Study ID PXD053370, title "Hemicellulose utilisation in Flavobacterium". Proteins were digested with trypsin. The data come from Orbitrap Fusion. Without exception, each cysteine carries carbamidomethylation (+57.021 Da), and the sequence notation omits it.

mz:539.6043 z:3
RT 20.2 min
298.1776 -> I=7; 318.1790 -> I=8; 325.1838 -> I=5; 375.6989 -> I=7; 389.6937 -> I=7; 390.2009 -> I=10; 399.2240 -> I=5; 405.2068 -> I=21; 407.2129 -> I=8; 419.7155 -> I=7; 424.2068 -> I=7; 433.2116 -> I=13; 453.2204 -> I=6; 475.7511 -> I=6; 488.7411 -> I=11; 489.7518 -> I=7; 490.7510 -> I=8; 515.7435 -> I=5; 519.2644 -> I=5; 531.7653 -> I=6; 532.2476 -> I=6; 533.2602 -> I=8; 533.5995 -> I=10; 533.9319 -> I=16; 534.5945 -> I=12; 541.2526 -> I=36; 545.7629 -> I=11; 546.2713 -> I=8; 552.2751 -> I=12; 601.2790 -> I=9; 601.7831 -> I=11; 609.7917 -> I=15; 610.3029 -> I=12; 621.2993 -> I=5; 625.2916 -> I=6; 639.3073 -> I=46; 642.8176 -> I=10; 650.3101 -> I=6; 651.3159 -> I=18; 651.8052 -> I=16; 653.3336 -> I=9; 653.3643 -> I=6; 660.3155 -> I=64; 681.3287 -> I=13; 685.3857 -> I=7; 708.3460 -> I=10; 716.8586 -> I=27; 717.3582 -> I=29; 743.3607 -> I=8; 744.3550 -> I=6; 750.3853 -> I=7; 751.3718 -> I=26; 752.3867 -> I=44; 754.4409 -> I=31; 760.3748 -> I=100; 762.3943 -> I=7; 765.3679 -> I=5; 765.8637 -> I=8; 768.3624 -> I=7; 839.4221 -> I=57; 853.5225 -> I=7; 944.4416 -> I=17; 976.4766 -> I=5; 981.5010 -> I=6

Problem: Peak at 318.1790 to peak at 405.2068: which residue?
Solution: The gap comes to 87.0278. The residue that fits is serine (S), residue mass 87.0320.

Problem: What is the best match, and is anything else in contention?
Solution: PSITQNHSLSFSGGGK (prob. 99%)

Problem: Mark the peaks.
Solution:
  298.1776 b3
  318.1790 y4
  389.6937 b7++
  399.2240 b4
  405.2068 y5
  424.2068 b8-H2O++
  433.2116 b8++
  488.7411 y10++
  489.7518 b9++
  533.2602 b10++
  533.5995 precursor-H2O+++
  533.9319 precursor-NH3+++
  545.7629 y11++
  552.2751 y6
  601.2790 y12-NH3++
  601.7831 y12-NH3++ isotope
  609.7917 y12++
  621.2993 y7-H2O
  639.3073 y7
  650.3101 b12++
  651.3159 y13-H2O++
  651.8052 y13-NH3++
  660.3155 y13++
  708.3460 y14-NH3++
  716.8586 y14++
  717.3582 y14++ isotope
  751.3718 y15-H2O++
  752.3867 y8
  760.3748 y15++
  839.4221 y9
  976.4766 y10

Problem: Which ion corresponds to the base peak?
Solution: Identity of m/z 760.3748: y15++ - the last 15 residues (SITQNHSLSFSGGGK), charge 2+.

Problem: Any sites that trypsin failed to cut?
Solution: Count: 0.